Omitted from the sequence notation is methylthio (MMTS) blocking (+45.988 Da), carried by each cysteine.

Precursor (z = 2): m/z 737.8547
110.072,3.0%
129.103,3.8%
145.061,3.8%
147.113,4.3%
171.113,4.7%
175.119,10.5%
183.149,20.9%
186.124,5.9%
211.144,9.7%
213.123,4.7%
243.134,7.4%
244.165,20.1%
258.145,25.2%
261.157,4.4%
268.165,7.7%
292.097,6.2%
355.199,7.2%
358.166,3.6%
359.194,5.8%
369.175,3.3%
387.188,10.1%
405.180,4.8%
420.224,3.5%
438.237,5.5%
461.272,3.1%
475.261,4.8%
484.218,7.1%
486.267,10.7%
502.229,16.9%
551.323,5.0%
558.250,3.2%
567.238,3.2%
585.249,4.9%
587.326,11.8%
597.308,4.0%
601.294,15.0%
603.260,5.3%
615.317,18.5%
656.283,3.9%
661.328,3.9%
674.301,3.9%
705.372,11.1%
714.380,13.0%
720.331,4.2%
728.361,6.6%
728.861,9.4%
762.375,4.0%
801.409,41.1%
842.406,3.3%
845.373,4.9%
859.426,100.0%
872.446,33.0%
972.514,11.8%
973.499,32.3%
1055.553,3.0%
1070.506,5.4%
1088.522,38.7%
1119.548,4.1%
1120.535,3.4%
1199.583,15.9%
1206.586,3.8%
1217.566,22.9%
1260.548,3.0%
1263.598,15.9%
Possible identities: {"SGLEDTASLDNQPK": 0.99}
Molecular formula: C60H99N17O26
Intensity explained: 46%
Backbone bonds with an ion: 11 of 13
Precursor neutral mass: 1473.695 Da
Peak assignments: y1+ at 147.113 | y2+ at 244.165 | y4+ at 486.267 | y5+ at 601.294 | y6+ at 714.380 | y7+ at 801.409 | y8+ at 872.446 | y9+ at 973.499 | y10+ at 1088.522 | y11+ at 1217.566 | b2+ at 145.061 | b3+ at 258.145 | b4+ at 387.188 | b6+ at 603.260 | b7+ at 674.301 | y1-H2O+ at 129.103 | y3-NH3+ at 355.199 | y10-H2O+ at 1070.506 | b4-H2O+ at 369.175 | b6-H2O+ at 585.249 | b7-H2O+ at 656.283 | a4+ at 359.194 | int. GL at 171.113 | int. LE at 243.134

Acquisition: The sample originates from Rattus norvegicus. Experimental condition: strain: BXH6 recombinant inbred; material: liver; genotype: wild type. Peptides were generated by digestion with trypsin. Fragmentation: HCD; instrument: Orbitrap Exploris 480.